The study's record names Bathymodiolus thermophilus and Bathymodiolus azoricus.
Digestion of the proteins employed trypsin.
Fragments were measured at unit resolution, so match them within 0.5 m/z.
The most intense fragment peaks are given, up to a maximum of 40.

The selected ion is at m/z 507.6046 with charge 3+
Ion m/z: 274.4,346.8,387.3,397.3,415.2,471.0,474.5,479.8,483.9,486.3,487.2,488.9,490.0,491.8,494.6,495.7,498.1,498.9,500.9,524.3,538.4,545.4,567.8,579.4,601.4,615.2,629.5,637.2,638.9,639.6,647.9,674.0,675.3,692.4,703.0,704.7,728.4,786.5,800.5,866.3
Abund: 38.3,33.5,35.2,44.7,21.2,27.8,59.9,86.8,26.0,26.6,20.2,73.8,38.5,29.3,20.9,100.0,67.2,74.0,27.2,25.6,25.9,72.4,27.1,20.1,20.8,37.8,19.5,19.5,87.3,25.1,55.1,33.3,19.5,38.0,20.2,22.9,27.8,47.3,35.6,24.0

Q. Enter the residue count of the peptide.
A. 14 residues in total.

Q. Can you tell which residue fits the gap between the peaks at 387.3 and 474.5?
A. The peaks are 87.2 apart, matching serine (S) with residue mass 87.0.

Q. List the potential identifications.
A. LLDTGDITM[Oxidation]ASIVR [0.99]

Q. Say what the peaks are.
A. 479.8: b9-H2O^2+, 488.9: b9^2+, 545.4: y5, 474.5: y4, 647.9: y12^2+, 397.3: y7^2+, 274.4: y2, 692.4: y6, 615.2: b6 or b12-H2O^2+, 387.3: y3, 346.8: y6^2+, 674.0: b13^2+, 728.4: b7, 567.8: b11^2+, 524.3: b10^2+, 704.7: y13^2+, 415.2: b8^2+ or a4, 675.3: y6-NH3

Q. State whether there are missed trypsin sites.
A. Zero.

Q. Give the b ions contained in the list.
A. b7, b9, b10, b11 and b13.

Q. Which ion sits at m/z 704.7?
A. The m/z 704.7 peak is y13^2+, meaning the last 13 residues (LDTGDITMASIVR), charge 2+.